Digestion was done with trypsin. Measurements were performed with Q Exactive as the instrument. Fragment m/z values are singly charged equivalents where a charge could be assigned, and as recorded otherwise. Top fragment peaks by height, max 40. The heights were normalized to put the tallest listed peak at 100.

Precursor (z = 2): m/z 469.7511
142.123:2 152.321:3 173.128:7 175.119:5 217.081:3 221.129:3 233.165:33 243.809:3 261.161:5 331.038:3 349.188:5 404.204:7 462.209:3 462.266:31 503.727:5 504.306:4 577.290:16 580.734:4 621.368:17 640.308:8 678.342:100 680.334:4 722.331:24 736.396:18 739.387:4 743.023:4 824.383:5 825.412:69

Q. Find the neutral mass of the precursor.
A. M = (m/z − 1.00728) × 2 = 937.488 Da.

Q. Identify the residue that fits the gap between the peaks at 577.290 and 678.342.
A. A gap of 101.052 fits threonine (T), residue mass 101.048.

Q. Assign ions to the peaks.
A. 175.119 = y1 | 349.188 = y3 | 462.266 = y4 | 577.290 = y5 | 678.342 = y6 | 825.412 = y7 | 261.161 = b2 | 404.204 = y7-H2O++ | 233.165 = a2 | 217.081 = int(TD)

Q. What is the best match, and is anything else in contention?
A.
#1 IFTDLSSR (99%)

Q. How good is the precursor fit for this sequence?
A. The computed m/z is 469.7507; the error is therefore +0.8 ppm.

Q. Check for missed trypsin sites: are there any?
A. Count: 0.

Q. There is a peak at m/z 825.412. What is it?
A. The ion y7 accounts for m/z 825.412: the last 7 residues (FTDLSSR), charge 1+.

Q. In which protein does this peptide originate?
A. X-ray repair cross-complementing protein 5 (XRCC5, P13010), residues 134 to 141.